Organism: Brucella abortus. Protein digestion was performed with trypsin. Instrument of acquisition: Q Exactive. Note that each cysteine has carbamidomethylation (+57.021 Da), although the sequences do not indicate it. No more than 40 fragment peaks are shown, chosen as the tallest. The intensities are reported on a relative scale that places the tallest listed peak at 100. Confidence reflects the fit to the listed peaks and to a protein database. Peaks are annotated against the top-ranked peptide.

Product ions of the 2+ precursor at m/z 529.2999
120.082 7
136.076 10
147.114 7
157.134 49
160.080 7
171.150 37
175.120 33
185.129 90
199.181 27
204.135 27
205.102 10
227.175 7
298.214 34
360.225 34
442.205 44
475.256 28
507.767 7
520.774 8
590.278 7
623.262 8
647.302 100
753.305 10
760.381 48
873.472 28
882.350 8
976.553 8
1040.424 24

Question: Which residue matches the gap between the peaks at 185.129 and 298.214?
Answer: Subtraction gives 113.085, which matches the residue mass of leucine or isoleucine (L/I) (113.084).

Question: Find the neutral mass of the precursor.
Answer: Neutral mass = 2 × (m/z − 1.00728) = 1056.585 Da.

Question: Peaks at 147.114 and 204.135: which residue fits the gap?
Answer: With a residue mass of 57.021, glycine (G) matches the gap of 57.021.

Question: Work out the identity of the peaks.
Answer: 147.114 -> y1 +K, 204.135 -> y2 +G, 360.225 -> y4 +GV, 475.256 -> y5 +N(deam), 590.278 -> y6 +D, 647.302 -> y7 +G, 760.381 -> y8 +I, 873.472 -> y9 +L, 185.129 -> b2 +LA, 298.214 -> b3 +L, 157.134 -> a2, 199.181 -> int(LI-CO), 227.175 -> int(LI)

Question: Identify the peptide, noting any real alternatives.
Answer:
1. LALIGDN(deam)GVGK (confidence 99%)

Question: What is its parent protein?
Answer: Putative ABC transporter ATP-binding protein BruAb1_1365 (BruAb1_1365, Q57CD8), residues 33 to 43.

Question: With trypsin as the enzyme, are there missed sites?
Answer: Count: 0.

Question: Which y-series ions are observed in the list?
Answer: y1, y2, y4, y5, y6, y7, y8 and y9.